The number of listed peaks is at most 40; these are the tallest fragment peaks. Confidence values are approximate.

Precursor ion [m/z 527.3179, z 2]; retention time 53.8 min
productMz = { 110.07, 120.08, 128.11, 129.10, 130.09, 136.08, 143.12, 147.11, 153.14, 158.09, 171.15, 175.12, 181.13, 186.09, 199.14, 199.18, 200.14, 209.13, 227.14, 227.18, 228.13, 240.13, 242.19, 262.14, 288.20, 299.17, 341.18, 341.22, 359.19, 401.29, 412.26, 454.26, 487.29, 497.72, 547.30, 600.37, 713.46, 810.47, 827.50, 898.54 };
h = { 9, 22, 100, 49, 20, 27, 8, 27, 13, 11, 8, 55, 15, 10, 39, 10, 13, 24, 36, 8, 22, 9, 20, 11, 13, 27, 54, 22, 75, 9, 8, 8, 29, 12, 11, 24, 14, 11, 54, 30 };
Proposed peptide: (+42.01)-IANLLKPDK (99%)
Modifications: acetylation on the N-terminus; Precursor error: -1.7 ppm; Explained intensity: 77%; Bond coverage: 8 of 8; Protein match: Retinol-binding protein 1 (RBP1, P09455)
Peak assignments: y1 = 147.11, y2 = 262.14, y3 = 359.19, y4 = 487.29, y5 = 600.37, y7 = 827.50, y8 = 898.54, b2 = 227.14, b3 = 341.18, b4 = 454.26, y1-H2O = 129.10, y1-NH3 = 130.09, y7-NH3 = 810.47, b2-H2O = 209.13, a1 = 128.11, a2 = 199.14, int. AN-CO = 158.09, int. AN = 186.09, int. LL-CO = 199.18, int. NL-CO = 200.14, int. LL = 227.18, int. NL = 228.13, int. LK = 242.19, int. ANL = 299.17, int. NLL = 341.22, int. ANLL = 412.26

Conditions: Sample: Homo sapiens. Experimental condition: clinical group: histologically normal; time: adult; material: testis; extract: SDS-PAGE gel protein fractionation; method: gel fractionation, LTQ Orbitrap Elite; fraction: 23. The protease used was trypsin. Fragmentation = HCD.